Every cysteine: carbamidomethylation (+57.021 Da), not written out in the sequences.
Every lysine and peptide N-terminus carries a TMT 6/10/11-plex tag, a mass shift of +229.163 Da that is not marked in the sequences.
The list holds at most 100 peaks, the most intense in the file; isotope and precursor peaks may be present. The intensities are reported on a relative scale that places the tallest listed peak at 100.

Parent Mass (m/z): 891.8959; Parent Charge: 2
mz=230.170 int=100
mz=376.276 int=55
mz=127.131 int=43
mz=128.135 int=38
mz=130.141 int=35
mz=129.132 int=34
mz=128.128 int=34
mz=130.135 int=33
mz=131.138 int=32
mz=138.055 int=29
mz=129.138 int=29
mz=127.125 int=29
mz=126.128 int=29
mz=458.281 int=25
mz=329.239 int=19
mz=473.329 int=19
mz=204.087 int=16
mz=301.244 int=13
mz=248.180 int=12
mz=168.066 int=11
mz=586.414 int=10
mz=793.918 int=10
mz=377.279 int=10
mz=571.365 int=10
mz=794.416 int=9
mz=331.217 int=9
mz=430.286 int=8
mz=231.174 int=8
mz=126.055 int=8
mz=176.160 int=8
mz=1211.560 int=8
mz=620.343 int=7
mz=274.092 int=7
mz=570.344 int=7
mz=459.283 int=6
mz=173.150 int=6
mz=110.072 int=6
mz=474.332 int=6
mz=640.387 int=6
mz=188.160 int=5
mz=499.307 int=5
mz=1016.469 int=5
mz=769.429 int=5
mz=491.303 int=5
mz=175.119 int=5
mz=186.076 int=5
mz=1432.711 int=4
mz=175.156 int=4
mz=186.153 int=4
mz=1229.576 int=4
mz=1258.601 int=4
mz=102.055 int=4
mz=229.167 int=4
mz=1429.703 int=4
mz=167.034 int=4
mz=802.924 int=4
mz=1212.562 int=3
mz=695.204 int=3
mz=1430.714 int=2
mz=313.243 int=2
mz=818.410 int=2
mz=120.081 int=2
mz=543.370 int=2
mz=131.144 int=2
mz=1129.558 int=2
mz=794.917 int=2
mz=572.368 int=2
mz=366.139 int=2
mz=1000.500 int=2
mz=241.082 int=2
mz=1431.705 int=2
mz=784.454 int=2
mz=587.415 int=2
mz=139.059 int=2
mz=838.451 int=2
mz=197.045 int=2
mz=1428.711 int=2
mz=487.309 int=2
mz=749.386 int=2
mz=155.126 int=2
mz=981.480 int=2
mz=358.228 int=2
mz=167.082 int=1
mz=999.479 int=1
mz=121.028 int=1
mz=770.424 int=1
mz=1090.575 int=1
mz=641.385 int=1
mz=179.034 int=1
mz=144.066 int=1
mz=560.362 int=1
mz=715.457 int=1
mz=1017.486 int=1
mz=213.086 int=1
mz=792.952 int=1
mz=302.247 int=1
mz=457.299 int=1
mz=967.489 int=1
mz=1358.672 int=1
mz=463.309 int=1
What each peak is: imm. E (102.06); reporter ion (126.13); reporter ion (127.13); reporter ion (127.13); reporter ion (128.13); reporter ion (128.14); reporter ion (129.13); reporter ion (129.14); reporter ion (130.14); reporter ion (130.14); reporter ion (131.14); reporter ion (131.14); whole tag (230.17); whole tag iso1 (231.17); a1 (301.24); a1 iso1 (302.25); b1 (329.24); y1 (376.28); y1 iso1 (377.28); a2 (430.29); b2 (458.28); b2 iso1 (459.28); y2 (491.30); a3 (543.37); b3 (571.37); b3 iso1 (572.37); y3 (620.34); b4-98 (640.39); b4-98 iso1 (641.39); y4 (749.39); b5-98 (769.43); b5-98 iso1 (770.42); y5-98 (818.41)
Putative IDs:
1) VELS(ph)ES(ph)EEDK: 0.99
Precursor mass error: -0.4 ppm; Matched intensity: 68%; Bond coverage: 7 of 9; From protein: Serine/arginine repetitive matrix protein 1 (SRRM1, Q8IYB3); Measured neutral mass: 1781.777 Da; Order not shown by the fragments: S4-S6

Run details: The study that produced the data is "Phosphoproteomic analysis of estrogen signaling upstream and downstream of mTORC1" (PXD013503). The sample originates from Homo sapiens. Instrument = Q Exactive.